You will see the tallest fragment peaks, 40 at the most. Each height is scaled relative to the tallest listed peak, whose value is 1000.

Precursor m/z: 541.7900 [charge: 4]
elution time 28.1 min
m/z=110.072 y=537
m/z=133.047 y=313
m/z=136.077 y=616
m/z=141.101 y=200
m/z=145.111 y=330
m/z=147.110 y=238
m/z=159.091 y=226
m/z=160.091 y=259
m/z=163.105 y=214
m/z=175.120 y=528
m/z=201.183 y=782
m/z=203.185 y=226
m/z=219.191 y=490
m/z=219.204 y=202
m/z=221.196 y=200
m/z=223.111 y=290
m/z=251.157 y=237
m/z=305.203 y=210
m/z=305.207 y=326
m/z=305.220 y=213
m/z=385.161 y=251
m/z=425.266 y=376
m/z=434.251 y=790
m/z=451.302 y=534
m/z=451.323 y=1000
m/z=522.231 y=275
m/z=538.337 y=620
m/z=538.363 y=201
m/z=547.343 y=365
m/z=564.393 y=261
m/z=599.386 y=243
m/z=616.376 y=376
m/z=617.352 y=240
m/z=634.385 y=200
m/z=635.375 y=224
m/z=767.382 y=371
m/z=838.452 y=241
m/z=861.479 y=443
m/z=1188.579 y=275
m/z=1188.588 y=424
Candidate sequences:
#1 [iTRAQ8plex]-ELSITQPDDWHLHLR, probability 99%
Theoretical neutral mass: 2163.1380 Da
Precursor error: -3.3 ppm
Share of listed intensity explained: 30%
Bond coverage: 7 of 14
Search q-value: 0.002
Measured neutral mass: 2163.131 Da
Peptide ends: one end was not made by the enzyme
Order not shown by the fragments: S3-Q6, P7-D9, W10-H11, H13-L14
Matched peaks: 175.120 y1; 425.266 y3; 538.337 y4; 861.479 y6; 1188.588 y9; 434.251 b1; 547.343 b2; 110.072 imm H; 159.091 imm W

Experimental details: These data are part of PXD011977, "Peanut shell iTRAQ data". The sample was taken from Arachis hypogaea. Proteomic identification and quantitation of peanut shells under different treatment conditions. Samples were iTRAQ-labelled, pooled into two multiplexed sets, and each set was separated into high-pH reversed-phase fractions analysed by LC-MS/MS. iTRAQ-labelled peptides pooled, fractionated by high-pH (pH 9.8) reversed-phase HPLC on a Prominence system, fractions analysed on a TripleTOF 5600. Experimental condition: run type: fraction series; material: shell; extract: high-pH reversed-phase peptide fraction; itraq channels: mixed treatment conditions. Digest: trypsin. Measurements were performed with TripleTOF 5600 as the instrument.